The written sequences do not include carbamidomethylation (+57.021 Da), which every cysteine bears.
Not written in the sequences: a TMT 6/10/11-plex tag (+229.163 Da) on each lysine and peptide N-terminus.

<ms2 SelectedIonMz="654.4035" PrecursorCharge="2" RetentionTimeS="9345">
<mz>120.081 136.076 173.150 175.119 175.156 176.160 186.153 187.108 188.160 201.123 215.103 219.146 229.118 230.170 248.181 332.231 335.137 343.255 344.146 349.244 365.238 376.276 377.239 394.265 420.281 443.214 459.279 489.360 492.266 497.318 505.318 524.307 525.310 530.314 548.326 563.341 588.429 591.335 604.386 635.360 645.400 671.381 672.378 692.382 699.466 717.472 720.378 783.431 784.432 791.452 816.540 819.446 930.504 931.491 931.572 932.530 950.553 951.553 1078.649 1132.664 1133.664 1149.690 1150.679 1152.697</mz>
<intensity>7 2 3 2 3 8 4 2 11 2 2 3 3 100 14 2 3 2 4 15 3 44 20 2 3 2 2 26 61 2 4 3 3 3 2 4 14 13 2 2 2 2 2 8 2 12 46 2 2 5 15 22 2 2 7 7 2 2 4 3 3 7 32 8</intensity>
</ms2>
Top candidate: FDVEVLK (99%)
Modifications: only the fixed ones
Formula: C56[13C]8H104N10[15N]2O16
Calculated monoisotopic mass: 1306.7902 Da
Mass error: +1.7 ppm
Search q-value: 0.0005
From protein: Inverted formin-2 (INF2, Q27J81)
Position in protein: 667-673
Assigned peaks: [(120.081, "immonium F"), (187.108, "int. DV-CO"), (201.123, "int. VE-CO"), (215.103, "int. DV"), (229.118, "int. VE"), (230.170, "whole tag"), (344.146, "int. DVE"), (349.244, "a1"), (376.276, "y1"), (377.239, "b1"), (443.214, "int. DVEV"), (489.360, "y2"), (492.266, "b2"), (563.341, "a3"), (588.429, "y3"), (591.335, "b3"), (645.400, "precursor-H2O^2"), (692.382, "a4"), (699.466, "y4-H2O"), (717.472, "y4"), (720.378, "b4"), (791.452, "a5"), (816.540, "y5"), (819.446, "b5"), (931.572, "y6"), (932.530, "b6")]

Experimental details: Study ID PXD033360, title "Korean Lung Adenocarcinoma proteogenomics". The sample analysed here came from Homo sapiens. Recorded for this sample: material: lung tissue; clinical group: never-smoker lung adenocarcinoma without EGFR or ALK alteration; extract: tryptic peptides, high-pH reversed-phase fraction, global proteome; fraction: 2. Digestion of the proteins employed trypsin. Instrument: Q Exactive; fragmentation: HCD.